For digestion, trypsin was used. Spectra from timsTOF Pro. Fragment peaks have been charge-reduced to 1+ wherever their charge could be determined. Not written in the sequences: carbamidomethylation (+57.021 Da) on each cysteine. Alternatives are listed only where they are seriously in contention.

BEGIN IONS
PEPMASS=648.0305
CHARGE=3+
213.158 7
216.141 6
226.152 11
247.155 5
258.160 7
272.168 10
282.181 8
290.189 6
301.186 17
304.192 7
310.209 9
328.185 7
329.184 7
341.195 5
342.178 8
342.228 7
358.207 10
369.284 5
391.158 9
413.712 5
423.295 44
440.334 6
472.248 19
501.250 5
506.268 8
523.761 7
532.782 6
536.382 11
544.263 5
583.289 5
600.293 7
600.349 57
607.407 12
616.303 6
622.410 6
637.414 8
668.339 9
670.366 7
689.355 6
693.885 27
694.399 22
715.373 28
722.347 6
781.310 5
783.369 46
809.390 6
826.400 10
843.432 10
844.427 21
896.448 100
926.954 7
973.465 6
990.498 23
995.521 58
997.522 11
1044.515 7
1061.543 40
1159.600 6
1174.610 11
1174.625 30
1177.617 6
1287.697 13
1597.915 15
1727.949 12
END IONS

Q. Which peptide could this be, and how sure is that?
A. ITMPLVLLAFQDKPEAR
Estimated probability: 99%

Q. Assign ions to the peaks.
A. 391.16 is int. FQD, 413.71 is y7-NH3^2, 423.30 is int. PLVL, 472.25 is y4, 536.38 is int. PLVLL, 600.35 is y5, 693.89 is y12^2, 715.37 is y6, 826.40 is y7-NH3, 843.43 is y7, 973.47 is y8-NH3, 990.50 is y8, 1044.52 is y9-NH3, 1061.54 is y9, 1174.63 is y10, 1287.70 is y11, 1727.95 is y15

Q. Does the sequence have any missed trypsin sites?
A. None.

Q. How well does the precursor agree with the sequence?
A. -3.1 ppm, based on a calculated m/z of 648.0325.